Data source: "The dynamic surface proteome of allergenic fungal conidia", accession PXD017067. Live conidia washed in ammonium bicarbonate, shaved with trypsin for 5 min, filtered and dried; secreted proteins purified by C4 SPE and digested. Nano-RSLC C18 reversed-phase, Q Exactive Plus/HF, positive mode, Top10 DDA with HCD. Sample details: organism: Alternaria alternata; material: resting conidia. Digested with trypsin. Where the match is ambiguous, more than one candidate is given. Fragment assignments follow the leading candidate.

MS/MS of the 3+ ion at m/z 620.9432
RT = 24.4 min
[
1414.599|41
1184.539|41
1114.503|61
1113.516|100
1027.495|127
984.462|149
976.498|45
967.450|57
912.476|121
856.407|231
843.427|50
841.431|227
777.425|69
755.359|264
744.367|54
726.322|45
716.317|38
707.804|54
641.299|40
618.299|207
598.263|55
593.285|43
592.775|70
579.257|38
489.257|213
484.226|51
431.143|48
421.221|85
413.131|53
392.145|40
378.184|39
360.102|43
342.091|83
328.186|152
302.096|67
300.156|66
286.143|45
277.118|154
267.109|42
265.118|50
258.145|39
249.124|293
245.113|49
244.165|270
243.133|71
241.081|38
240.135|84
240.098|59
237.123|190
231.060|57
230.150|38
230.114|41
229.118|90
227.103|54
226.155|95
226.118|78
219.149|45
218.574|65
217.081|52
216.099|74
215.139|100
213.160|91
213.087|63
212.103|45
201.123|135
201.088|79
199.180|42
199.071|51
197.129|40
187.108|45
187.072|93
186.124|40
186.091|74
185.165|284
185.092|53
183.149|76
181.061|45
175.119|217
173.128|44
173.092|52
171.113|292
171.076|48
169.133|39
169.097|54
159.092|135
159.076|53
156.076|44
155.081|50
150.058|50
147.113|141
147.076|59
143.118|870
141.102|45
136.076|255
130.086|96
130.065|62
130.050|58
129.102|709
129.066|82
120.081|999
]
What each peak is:
Imm-F	120.08
a2	143.12
Imm-W	159.09
b2	171.11
y1	175.12
int(DDA)	302.10
int(EDD-H2O)	342.09
int(EDD)	360.10
y5^2	378.18
int(FED)	392.15
int(EDDA)	431.14
y7-NH3^2	484.23
y3	489.26
y9^2	592.78
y4	618.30
y11^2	707.80
y5	755.36
y6	856.41
y7	984.46
y8	1113.52
y9	1184.54
y11	1414.60
Call: AVFEDDAEQTHEWQR
Estimated probability: 99%
Modified residues: none
Molecular formula: C80H113N23O29
Calculated mass: 1859.8075 Da
Matched intensity: 38%
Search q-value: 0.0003
Source protein: Structural maintenance of chromosomes protein (AA0117_g11352, A0A4Q4N377)